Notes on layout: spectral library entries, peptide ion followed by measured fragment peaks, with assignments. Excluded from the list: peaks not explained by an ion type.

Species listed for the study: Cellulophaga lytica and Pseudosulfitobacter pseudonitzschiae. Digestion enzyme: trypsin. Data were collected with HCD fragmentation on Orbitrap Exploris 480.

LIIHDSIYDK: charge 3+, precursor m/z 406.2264
110.071 : 171 (imm H)
129.102 : 286 (y1-H2O)
130.086 : 240 (y1-NH3)
136.076 : 122 (imm Y)
147.113 : 319 (y1)
199.181 : 509 (a2)
223.156 : 48 (internal IH-CO)
227.175 : 74 (b2)
244.130 : 32 (y2-H2O)
251.151 : 157 (internal IH)
253.095 : 86 (internal HD)
262.140 : 197 (y2)
279.099 : 25 (internal YD)
340.126 : 38 (internal HDS)
364.235 : 56 (internal IIH)
366.177 : 51 (internal IHD)
425.205 : 204 (y3)
430.201 : 48 (y7-H2O²⁺)
439.207 : 999 (y7²⁺)
453.208 : 107 (internal IHDS)
486.743 : 41 (y8-H2O²⁺)
495.749 : 289 (y8²⁺)
538.290 : 46 (y4)
552.289 : 124 (y9²⁺)
625.318 : 125 (y5)
661.369 : 32 (b6-H2O)
679.381 : 57 (b6)
740.347 : 398 (y6)
877.406 : 308 (y7)
990.486 : 28 (y8)
Match confidence: 99%